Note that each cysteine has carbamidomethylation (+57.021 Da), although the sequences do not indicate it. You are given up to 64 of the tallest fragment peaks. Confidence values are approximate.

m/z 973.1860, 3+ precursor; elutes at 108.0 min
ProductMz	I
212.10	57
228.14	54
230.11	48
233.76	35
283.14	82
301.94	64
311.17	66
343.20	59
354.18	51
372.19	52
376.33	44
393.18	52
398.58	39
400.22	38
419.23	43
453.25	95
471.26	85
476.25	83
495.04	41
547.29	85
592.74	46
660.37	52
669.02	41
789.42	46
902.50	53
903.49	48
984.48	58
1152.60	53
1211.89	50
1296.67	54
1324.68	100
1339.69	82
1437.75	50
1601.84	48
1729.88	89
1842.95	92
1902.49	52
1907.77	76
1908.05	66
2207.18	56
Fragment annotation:
* 228.14 = b3
* 230.11 = y5-17^2
* 311.17 = b4-18
* 393.18 = internal YSAA
* 400.22 = b5
* 419.23 = y4
* 453.25 = b6-18
* 471.26 = b6
* 476.25 = y5
* 547.29 = y6
* 660.37 = y7
* 789.42 = y8
* 902.50 = y9
* 1152.60 = y11
* 1324.68 = y13
* 1729.88 = y16
* 1842.95 = y17
Interpretation: VGATAAVYSAAILEYLTAEVLELAGNASK, carrying a sodium ion in place of a proton (+21.982 Da) at an undetermined site - 90%
Observed mass: 2916.536 Da

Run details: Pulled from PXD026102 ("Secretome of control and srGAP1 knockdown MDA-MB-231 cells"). Taxon: Homo sapiens. Experimental condition: strain: MDA-MB-231; material: conditioned medium (secretome); health: breast cancer; time: 48 h conditioning. The protease here was trypsin. Note that the instrument was Q Exactive HF.